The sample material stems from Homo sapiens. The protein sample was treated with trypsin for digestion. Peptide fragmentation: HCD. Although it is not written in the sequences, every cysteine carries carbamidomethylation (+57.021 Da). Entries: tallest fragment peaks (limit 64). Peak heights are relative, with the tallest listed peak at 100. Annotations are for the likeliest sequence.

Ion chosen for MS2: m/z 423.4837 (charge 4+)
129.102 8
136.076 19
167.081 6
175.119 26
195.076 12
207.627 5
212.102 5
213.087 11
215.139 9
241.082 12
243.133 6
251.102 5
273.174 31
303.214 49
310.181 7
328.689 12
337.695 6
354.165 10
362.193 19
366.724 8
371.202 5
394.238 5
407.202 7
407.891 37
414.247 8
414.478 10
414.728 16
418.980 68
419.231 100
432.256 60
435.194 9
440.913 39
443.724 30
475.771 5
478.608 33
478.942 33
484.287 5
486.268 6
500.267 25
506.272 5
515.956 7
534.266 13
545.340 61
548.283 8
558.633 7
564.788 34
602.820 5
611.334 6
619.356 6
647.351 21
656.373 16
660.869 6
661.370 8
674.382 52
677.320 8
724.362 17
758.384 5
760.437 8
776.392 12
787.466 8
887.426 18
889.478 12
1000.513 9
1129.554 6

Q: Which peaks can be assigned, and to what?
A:
175.12  y1
303.21  y2
432.26  y3
545.34  y4
273.17  y4^2
674.38  y5
337.70  y5^2
787.47  y6
394.24  y6^2
475.77  y7^2
611.33  y9^2
407.89  y9^3
660.87  y10^2
440.91  y10^3
478.61  y11^3
371.20  b6^2
506.27  b12^3
414.25  y3-H2O
207.63  y3-H2O^2
656.37  y5-H2O
328.69  y5-H2O^2
602.82  y9-NH3^2
241.08  b2-NH3
354.17  b3-NH3
724.36  b6-NH3
362.19  b6-H2O^2
887.43  b7-NH3
443.72  b7-H2O^2
1000.51  b8-NH3
500.27  b8-H2O^2
1129.55  b9-NH3
564.79  b9-H2O^2
418.98  precursor-H2O^4
419.23  precursor-NH3^4
215.14  internal EL-CO
243.13  internal EL
484.29  internal LVRD
534.27  internal VRDY
548.28  internal RDYL
136.08  imm Y
478.94  y11^3 iso1
661.37  y10^2 iso1

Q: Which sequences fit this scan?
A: QELVRDYLELEKR
Match confidence: 0.99

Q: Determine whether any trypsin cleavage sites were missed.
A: missed=2; after R5 and K12.

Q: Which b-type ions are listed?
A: b6 and b12.

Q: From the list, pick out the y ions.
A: y1, y2, y3, y4, y5, y6, y7, y9, y10 and y11.